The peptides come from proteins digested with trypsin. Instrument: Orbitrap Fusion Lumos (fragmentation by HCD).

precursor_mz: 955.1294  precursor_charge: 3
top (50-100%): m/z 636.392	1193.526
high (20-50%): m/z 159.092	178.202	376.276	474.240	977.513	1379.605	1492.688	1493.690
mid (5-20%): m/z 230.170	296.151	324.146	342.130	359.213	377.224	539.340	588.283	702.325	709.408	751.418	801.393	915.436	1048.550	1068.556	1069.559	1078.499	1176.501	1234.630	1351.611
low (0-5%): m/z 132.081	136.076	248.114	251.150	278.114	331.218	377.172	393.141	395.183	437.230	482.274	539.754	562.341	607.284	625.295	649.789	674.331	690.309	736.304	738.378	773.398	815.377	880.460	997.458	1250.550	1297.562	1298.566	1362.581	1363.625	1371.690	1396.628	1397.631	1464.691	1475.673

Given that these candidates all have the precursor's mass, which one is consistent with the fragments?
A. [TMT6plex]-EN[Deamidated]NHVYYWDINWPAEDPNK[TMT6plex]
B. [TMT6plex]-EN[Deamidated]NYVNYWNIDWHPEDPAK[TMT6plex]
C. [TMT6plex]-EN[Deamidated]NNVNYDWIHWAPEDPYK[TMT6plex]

C, sequence [TMT6plex]-EN[Deamidated]NNVNYDWIHWAPEDPYK[TMT6plex].

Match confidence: highly likely
Fragment annotation:
136.076 imm(Y)
159.092 imm(W)
230.170 cleaved tag
251.150 int IH
278.114 int NY
296.151 int HW-28
324.146 int HW
331.218 a1
342.130 int PED
359.213 b1
376.276 y1
393.141 int NYD
395.183 int HWA
437.230 int WIH
474.240 b2
539.340 y2
588.283 b3
636.392 y3
674.331 a4
702.325 b4
751.418 y4
773.398 a5
801.393 b5
815.377 b11^2+
880.460 y5
915.436 b6
977.513 y6
1048.550 y7
1078.499 b7
1176.501 b8-17
1193.526 b8
1234.630 y8
1351.611 a9
1362.581 b9-17
1371.690 y9
1379.605 b9
1464.691 a10
1475.673 b10-17
1492.688 b10
1493.690 b10 isotope